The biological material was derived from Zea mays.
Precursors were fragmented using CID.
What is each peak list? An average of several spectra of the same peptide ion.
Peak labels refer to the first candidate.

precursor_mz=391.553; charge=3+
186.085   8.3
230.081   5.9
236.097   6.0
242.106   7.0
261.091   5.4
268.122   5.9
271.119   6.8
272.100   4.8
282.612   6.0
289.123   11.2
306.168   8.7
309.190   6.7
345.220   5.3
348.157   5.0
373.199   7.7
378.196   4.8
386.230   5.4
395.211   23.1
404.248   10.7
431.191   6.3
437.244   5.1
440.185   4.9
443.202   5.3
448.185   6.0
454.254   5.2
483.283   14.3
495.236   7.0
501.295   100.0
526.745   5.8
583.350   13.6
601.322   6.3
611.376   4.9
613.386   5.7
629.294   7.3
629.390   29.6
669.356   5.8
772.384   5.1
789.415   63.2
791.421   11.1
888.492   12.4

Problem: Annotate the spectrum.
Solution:
| m/z | ion |
|---|---|
| 404.248 | y4 |
| 501.295 | y5 +P |
| 629.390 | y6 +K |
| 789.415 | y7 +C[Carbamidomethyl] |
| 395.211 | y7 2+ |
| 888.492 | y8 +V |
| 186.085 | b2 +GQ |
| 386.230 | y4-H2O |
| 483.283 | y5-H2O |
| 611.376 | y6-H2O |
| 772.384 | y7-NH3 |
| 268.122 | b3-NH3 |
| 242.106 | internal PGS |
| 443.202 | internal C[Carbamidomethyl]KPG |

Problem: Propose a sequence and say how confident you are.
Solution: GQVVC[Carbamidomethyl]KPGSLK 99%

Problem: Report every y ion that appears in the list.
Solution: y4, y5, y6, y7 and y8.

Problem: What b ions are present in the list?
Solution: b2.

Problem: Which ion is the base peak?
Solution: m/z: 501.295 | Ion: y5 | Description: the last 5 residues (PGSLK), charge 1+